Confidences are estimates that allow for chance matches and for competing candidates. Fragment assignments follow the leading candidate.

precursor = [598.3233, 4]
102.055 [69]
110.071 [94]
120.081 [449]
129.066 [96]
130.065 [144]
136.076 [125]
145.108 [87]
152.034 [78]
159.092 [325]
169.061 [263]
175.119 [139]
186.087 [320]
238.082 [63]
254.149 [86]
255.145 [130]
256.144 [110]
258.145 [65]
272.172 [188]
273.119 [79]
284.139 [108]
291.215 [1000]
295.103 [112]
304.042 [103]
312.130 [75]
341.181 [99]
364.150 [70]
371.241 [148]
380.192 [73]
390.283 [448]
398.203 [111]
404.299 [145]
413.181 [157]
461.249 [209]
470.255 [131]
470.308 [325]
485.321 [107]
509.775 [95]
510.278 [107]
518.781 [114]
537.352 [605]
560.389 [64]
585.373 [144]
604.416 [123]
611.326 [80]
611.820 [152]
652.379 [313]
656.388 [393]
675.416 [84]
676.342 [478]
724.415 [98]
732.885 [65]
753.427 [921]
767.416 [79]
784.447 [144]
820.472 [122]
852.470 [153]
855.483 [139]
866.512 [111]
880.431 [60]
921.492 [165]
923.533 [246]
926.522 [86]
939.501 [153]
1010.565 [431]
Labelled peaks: y1+ +R = 175.119, y2+ +P = 272.172, y3+ +V = 371.241, y4+ +V = 470.308, y5+ +W = 656.388, y6+ +Q = 784.447, y7+ +A = 855.483, y8+ +A = 926.522, b3+ +(+144.10)-LDH = 510.278, b4+ +T = 611.326, b5+ +L = 724.415, b6+ +Q = 852.470, b7+ +S = 939.501, b7++ = 470.255, b8++ +P = 518.781, b9++ +W = 611.820, b10++ +E = 676.342, b11++ +I = 732.885, y2-NH3+ = 255.145, y6-NH3+ = 767.416, b7-H2O+ = 921.492, b7-H2O++ = 461.249, b8-H2O++ = 509.775, internal-PWE = 413.181, immonium E = 102.055, immonium H = 110.071, immonium W = 159.092, cleaved tag = 145.108
Potential peptides:
- (+144.10)-LDHTLQSPWEIAAQWVVPR (99%)
Modifications: an iTRAQ 4-plex tag on the N-terminus | Calculated monoisotopic mass: 2389.2664 Da | Intensity explained: 37% | Backbone bonds with an ion: 16 of 18 | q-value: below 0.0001 | Protein: Glycosaminoglycan xylosylkinase (Fam20b, Q8VCS3) | Position in protein: 56-74 | Species: Mus musculus | Order not fixed by the main ion series: L1-H3

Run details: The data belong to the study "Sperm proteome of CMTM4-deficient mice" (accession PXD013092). The specimen is from Mus musculus. The sample: material: sperm; itraq mix: Cmtm4 knockout and wild type. Peptides were generated by digestion with trypsin. Data acquired on Q Exactive.